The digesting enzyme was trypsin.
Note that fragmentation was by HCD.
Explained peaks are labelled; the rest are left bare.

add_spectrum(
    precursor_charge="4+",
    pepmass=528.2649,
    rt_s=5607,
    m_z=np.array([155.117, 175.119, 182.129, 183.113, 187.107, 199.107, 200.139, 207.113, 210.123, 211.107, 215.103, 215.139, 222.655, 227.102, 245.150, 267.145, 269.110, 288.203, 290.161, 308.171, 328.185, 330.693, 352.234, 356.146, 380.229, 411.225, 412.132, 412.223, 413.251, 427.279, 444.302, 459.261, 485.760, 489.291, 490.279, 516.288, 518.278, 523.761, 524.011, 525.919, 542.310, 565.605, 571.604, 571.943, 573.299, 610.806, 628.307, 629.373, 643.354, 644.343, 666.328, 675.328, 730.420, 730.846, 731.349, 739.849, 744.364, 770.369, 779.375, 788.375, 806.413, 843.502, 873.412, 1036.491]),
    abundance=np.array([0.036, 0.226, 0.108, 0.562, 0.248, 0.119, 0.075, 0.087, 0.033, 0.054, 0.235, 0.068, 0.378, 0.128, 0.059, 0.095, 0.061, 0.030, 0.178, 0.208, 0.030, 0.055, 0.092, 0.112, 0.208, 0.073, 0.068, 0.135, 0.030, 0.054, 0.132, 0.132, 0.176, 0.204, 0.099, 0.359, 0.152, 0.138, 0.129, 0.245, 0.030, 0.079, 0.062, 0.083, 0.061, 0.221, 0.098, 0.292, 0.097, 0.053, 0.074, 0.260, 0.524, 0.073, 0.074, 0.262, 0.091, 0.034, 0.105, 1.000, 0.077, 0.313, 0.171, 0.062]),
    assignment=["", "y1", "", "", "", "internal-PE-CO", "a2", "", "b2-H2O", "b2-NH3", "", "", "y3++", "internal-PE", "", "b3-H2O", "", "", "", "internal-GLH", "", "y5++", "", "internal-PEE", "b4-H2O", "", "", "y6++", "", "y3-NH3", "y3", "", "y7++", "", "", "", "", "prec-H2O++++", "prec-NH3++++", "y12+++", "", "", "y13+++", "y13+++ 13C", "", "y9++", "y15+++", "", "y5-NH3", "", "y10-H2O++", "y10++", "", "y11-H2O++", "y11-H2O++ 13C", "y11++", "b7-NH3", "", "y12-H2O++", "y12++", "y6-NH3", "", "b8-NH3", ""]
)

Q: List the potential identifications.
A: QVGLHPEEYSFYTDLRR [0.99]

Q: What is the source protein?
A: Asparagine--tRNA ligase (asnS, Q6MP15, Bdellovibrio bacteriovorus), residues 457 to 473.

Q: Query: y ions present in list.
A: y1, y3, y5, y6, y7, y9, y10, y11, y12, y13 and y15.